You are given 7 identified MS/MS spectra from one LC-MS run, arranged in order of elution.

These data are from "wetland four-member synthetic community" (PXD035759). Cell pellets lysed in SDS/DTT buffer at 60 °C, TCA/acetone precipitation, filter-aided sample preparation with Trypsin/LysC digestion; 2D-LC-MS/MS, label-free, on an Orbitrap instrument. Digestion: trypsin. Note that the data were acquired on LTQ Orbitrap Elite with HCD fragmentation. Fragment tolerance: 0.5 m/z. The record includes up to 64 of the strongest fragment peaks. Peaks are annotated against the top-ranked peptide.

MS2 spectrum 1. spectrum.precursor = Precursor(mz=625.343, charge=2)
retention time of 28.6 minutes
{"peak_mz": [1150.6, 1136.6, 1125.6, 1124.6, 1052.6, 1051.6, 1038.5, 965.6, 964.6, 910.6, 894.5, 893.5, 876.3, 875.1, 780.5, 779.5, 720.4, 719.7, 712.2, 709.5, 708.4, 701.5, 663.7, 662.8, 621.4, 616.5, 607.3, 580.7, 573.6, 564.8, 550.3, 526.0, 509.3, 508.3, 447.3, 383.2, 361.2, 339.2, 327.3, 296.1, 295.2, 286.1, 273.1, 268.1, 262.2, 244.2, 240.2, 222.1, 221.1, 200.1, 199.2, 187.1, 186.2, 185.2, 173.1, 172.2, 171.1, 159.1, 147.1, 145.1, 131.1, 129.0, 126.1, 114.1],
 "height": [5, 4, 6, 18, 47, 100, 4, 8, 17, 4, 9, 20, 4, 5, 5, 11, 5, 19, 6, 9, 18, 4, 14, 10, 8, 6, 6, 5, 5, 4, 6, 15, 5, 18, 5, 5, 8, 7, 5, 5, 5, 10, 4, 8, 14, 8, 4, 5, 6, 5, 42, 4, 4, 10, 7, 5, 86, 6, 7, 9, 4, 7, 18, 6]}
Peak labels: y1 +K (147.1), y2 +D (262.2), y3 +V (361.2), y4 +F (508.3), y5 +I (621.4), y6 +S (708.4), y7 +A (779.5), y8 +N (893.5), y8^2 (447.3), y9 +A (964.6), y10 +S (1051.6), y11 +V (1150.6), b2 +VV (199.2), b3 +S (286.1), y1-18 (129.0), y2-18 (244.2), b4-18 (339.2), a2 (171.1), precursor-18^2 (616.5), y4 iso1 (509.3), y6 iso1 (709.5), y7 iso1 (780.5), y8 iso1 (894.5), y9 iso1 (965.6), y10 iso1 (1052.6)
Putative peptide: VVSANASIFVDK
Confidence: 99%

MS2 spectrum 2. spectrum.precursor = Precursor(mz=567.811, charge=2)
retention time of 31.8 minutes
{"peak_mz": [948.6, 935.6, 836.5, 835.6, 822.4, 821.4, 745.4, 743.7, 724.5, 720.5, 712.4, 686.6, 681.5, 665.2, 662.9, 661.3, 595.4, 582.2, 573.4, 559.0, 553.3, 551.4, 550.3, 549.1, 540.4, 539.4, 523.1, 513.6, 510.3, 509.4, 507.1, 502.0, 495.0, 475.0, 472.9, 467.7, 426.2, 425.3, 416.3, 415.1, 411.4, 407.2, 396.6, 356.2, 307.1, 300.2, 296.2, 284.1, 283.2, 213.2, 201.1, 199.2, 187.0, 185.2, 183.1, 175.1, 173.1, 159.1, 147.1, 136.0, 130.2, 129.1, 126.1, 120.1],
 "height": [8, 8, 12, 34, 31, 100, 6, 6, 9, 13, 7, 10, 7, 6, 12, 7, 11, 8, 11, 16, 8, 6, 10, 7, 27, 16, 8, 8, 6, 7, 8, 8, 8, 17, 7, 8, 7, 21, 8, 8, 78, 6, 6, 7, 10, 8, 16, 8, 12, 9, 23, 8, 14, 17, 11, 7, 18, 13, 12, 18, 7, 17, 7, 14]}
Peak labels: y1 +R (175.1), y3 +SY (425.3), y5 +GL (595.4), y6 +E (724.5), y7 +P (821.4), b2 +VT (201.1), b5 +IPE (540.4), y3-18 (407.2), b2-18 (183.1), b3-18 (296.2), a2 (173.1), y7^2 or b4 (411.4), precursor-18^2 (559.0), imm. Y (136.0), y3 iso1 (426.2), y7 iso1 (822.4)
Putative peptide: VTIPEGLSYR
Confidence: 99%

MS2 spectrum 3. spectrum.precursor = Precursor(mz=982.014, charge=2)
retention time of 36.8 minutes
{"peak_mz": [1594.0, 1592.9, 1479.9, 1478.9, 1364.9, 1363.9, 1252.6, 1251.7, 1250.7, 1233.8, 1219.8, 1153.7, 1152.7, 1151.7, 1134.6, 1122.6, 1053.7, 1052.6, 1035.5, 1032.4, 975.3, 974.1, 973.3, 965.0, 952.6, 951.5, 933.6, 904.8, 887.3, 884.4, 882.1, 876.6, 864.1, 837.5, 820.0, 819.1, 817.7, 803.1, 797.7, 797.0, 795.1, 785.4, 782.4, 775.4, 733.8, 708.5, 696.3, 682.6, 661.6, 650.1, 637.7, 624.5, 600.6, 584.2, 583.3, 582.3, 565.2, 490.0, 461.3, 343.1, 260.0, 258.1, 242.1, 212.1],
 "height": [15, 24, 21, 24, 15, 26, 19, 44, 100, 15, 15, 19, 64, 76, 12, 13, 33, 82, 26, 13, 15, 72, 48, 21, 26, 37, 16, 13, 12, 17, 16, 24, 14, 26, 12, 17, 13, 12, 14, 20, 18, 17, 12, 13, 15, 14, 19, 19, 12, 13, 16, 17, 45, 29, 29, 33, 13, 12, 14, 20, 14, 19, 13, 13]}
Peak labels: y5 (461.3), y6 +Y (624.5), y8 +GR (837.5), y9 +N (951.5), y10 +T (1052.6), y11 +V (1151.7), y12 +V (1250.7), y13 +I (1363.9), y13^2 (682.6), y14 +D (1478.9), y15 +N (1592.9), y15^2 (797.0), y17^2 +GL (882.1), b3 +EAG (258.1), y11-17 (1134.6), b6-18 (582.3), b7-17 (696.3), precursor-18^2 (973.3), y9 iso1 (952.6), y10 iso1 (1053.7), y11 iso1 (1152.7), y12 iso1 (1251.7), y13 iso1 (1364.9), y14 iso1 (1479.9), y15 iso1 (1594.0)
Putative peptide: EAGLNDIVVTNGRYGLGSK
Confidence: 99%

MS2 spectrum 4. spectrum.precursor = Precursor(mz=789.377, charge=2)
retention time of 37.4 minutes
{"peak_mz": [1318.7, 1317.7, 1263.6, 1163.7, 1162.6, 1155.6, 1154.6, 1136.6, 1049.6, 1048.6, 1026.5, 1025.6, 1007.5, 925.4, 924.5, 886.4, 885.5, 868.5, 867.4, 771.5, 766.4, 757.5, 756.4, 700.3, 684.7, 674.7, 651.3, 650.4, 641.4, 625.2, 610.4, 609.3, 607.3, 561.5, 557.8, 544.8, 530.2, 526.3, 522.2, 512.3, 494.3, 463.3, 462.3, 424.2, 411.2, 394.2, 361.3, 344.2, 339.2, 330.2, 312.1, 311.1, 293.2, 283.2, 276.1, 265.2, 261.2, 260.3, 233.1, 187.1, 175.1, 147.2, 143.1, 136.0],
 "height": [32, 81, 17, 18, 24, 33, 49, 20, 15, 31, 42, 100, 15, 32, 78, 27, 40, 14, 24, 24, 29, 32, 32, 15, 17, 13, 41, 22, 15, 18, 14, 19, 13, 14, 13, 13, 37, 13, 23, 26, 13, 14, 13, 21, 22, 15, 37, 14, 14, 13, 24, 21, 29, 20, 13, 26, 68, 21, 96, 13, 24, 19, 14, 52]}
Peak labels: y1 +R (175.1), y4 +AYI (522.2), y5 +E (651.3), y6 +D (766.4), y7 +T (867.4), y8 +G (924.5), y9 +T (1025.6), y10 +E (1154.6), y11 +Y (1317.7), b2 +LF (261.2), b3 +Y (424.2), y9-18 (1007.5), y10-18 (1136.6), a2 (233.1), imm. Y (136.0), y7 iso1 (868.5), y8 iso1 (925.4), y9 iso1 (1026.5), y10 iso1 (1155.6), y11 iso1 (1318.7)
Putative peptide: LFYETGTDEAYIR
Confidence: 99%

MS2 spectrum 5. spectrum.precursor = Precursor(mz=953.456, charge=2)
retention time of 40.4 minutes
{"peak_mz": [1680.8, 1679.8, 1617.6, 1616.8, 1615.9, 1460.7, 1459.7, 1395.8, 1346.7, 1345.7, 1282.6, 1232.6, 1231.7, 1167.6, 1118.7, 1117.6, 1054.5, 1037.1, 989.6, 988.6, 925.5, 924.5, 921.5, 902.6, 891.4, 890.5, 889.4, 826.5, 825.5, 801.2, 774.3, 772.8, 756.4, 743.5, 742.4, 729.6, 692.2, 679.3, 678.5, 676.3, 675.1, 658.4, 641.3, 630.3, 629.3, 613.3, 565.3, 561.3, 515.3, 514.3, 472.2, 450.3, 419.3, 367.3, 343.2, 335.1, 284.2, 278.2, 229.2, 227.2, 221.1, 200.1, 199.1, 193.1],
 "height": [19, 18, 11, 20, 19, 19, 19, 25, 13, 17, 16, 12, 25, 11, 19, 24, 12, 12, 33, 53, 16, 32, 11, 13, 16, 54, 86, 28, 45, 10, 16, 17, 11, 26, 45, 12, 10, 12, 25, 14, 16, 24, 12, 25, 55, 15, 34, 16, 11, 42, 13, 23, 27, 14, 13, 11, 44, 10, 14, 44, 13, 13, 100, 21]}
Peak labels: y3 +GYK (367.3), y4 +M(ox) (514.3), y5 +D (629.3), y6 +I (742.4), y7 +F (889.4), y8 +V (988.6), y9 +E (1117.6), y10 +N (1231.7), y11 +N (1345.7), y12 +N (1459.7), y14 +GY (1679.8), b2 +II (227.2), b3 +G (284.2), b5 +YN (561.3), b6-17 (658.4), a2 (199.1), a4 (419.3), y4 iso1 (515.3), y5 iso1 (630.3), y6 iso1 (743.5), y7 iso1 (890.5), y8 iso1 (989.6), y9 iso1 (1118.7), y10 iso1 (1232.6), y11 iso1 (1346.7), y12 iso1 (1460.7), y14 iso1 (1680.8)
Putative peptide: IIGYNNNEVFIDM(ox)GYK
Confidence: 99%

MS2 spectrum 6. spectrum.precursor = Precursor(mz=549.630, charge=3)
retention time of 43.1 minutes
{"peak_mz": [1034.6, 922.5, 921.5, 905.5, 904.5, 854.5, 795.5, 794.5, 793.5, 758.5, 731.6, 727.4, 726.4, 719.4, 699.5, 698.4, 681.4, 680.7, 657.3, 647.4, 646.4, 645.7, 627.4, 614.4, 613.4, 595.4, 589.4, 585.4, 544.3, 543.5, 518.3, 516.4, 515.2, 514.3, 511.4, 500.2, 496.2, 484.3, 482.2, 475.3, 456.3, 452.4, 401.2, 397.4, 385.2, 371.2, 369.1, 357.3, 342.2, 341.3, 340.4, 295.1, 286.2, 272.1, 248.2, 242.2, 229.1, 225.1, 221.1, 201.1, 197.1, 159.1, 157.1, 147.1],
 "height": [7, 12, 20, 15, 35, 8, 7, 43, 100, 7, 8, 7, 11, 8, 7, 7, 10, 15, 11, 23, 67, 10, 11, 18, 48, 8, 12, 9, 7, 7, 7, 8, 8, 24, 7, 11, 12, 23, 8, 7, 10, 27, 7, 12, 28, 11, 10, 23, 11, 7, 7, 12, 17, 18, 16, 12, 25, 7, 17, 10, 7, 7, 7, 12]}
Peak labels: y1 +K (147.1), y2 +T (248.2), y4 +NI (475.3), y5 +N (589.4), y6 +G (646.4), y7 +F (793.5), y7^2 (397.4), y8 +Q (921.5), y9 +I (1034.6), y9^2 (518.3), b2 +VG (157.1), b3 +D (272.1), b4 +I (385.2), b5 +V (484.3), b6 +E (613.4), b7 +I (726.4), b8 +Q (854.5), y8-17 (904.5), y8-18^2 (452.4), b6-18 (595.4), a4 (357.3), a5 (456.3), a6 (585.4), b6 iso1 (614.4), y6 iso1 (647.4), b7 iso1 (727.4), y7 iso1 (794.5), y8-17 iso1 (905.5), y8 iso1 (922.5)
Putative peptide: VGDIVEIQFGNNITK
Confidence: 99%

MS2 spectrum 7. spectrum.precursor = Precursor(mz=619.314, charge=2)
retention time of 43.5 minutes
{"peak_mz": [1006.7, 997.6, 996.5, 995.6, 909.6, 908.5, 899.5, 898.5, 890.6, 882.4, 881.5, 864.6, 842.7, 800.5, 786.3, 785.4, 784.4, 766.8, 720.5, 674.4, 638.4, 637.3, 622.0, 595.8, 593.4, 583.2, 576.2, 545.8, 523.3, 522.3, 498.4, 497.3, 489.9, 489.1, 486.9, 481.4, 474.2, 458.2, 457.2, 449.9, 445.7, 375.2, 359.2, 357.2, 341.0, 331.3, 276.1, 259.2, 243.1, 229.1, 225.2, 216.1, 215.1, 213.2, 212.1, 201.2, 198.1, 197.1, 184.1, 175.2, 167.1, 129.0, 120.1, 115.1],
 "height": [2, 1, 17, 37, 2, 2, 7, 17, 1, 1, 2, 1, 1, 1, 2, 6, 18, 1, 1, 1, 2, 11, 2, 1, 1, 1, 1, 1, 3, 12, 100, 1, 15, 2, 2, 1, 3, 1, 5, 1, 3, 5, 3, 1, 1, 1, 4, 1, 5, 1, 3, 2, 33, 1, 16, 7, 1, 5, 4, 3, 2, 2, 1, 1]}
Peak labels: y1 +R (175.2), y2 +T (276.1), y3 +V (375.2), y4 +F (522.3), y5 +D (637.3), y6 +F (784.4), y7 +N (898.5), y8 +P (995.6), y8^2 (498.4), b2 +EI (243.1), y7-17 (881.5), b2-18 (225.2), a2 (215.1), y4 iso1 (523.3), y5 iso1 (638.4), y6 iso1 (785.4), y7-17 iso1 (882.4), y7 iso1 (899.5), y8 iso1 (996.5)
Putative peptide: EIPNFDFVTR
Confidence: 99%